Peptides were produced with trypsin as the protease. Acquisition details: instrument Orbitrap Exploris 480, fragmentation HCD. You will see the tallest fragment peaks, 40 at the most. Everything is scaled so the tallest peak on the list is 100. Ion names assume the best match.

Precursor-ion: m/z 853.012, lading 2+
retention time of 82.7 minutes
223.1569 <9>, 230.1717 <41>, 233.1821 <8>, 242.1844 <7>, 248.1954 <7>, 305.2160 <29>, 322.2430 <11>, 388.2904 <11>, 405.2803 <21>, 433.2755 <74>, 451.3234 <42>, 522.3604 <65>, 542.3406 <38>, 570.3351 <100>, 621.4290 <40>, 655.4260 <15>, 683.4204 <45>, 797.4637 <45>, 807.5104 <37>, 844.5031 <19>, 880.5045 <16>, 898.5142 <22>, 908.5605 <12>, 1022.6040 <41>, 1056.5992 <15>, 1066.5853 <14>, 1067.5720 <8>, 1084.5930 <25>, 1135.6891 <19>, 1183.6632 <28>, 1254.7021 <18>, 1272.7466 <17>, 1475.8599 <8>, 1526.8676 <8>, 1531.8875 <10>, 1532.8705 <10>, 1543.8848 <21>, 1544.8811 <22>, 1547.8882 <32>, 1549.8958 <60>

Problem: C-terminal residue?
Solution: K, that is, lysine.

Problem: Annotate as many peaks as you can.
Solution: 451.3234 y1, 522.3604 y2, 621.4290 y3, 807.5104 y4, 908.5605 y5, 1022.6040 y6, 1135.6891 y7, 1272.7466 y8, 433.2755 b1, 570.3351 b2, 683.4204 b3, 797.4637 b4, 898.5142 b5, 1084.5930 b6, 1183.6632 b7, 1254.7021 b8, 880.5045 b5-H2O, 1066.5853 b6-H2O, 1067.5720 b6-NH3, 405.2803 a1, 542.3406 a2, 655.4260 a3, 1056.5992 a6, 844.5031 p-NH3++, 305.2160 whole tag

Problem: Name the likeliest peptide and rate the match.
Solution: [TMTpro]-QHINTWVAK[TMTpro]
Probability: 99%